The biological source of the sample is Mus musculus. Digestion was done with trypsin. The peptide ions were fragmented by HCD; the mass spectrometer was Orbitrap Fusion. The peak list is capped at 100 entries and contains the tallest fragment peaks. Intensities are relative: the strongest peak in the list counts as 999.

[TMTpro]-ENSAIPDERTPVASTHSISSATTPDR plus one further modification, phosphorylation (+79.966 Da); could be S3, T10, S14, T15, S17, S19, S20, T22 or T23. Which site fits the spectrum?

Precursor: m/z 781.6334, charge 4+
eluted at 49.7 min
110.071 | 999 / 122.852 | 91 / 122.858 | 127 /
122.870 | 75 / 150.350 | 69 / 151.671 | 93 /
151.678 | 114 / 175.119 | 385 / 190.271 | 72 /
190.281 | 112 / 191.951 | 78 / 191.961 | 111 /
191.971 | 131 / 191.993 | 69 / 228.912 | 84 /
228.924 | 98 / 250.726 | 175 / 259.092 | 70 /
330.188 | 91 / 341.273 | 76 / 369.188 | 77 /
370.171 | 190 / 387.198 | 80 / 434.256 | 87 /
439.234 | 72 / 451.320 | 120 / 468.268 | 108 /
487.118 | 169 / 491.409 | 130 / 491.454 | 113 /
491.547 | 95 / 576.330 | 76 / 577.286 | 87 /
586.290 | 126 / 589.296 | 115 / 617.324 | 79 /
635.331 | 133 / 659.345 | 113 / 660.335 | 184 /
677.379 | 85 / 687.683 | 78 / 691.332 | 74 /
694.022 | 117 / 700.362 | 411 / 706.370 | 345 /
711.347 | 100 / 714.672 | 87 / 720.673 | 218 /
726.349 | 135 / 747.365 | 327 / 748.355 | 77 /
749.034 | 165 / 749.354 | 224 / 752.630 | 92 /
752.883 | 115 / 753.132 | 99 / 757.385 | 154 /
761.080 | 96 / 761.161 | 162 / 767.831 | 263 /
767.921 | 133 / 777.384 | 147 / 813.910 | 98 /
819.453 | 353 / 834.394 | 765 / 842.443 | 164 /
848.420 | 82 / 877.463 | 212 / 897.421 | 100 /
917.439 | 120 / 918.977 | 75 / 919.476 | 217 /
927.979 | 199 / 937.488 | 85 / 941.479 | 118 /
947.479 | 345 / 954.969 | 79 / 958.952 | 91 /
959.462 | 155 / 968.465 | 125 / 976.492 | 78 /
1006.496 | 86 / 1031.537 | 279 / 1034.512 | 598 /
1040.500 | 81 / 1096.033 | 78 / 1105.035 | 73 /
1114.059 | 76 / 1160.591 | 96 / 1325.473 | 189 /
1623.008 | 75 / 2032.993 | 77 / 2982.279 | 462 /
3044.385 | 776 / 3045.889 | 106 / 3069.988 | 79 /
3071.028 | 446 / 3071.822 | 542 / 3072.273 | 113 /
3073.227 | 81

Result: site T10, [TMTpro]-ENSAIPDERT[Phospho]PVASTHSISSATTPDR. Evidence: b10²⁺ at 749.354 and y16²⁺ at 813.910. Fits T10. Does not fit S14. The ions b10²⁺ at 749.354 and y16²⁺ at 813.910 fit T10 and not T15. The assignment to T10 agrees with b4 at 706.370, b5 at 819.453 and b7 at 1031.537, while the assignment to S3 does not.

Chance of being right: 0.99
Peak assignments: 110.071 = H immonium | 175.119 = y1 | 369.188 = y3-H2O | 370.171 = y3-NH3 | 387.198 = y3 | 434.256 = b1 | 439.234 = internal-THSI | 577.286 = y11-H2O²⁺ | 586.290 = y11²⁺ | 589.296 = y5 | 617.324 = b3-H2O | 635.331 = b3 | 660.335 = y6 | 700.362 = b10-H3PO4²⁺ | 706.370 = b4 | 726.349 = b17³⁺ | 747.365 = y7 | 749.354 = b10²⁺ | 777.384 = parent-NH3⁴⁺ | 813.910 = y16²⁺ | 819.453 = b5 | 834.394 = y8 | 877.463 = b14-H3PO4²⁺ | 897.421 = y25³⁺ | 917.439 = b14-H2O²⁺ | 927.979 = b15-H3PO4²⁺ | 947.479 = y9 | 968.465 = b15-NH3²⁺ | 1031.537 = b7 | 1034.512 = y10 | 1160.591 = b8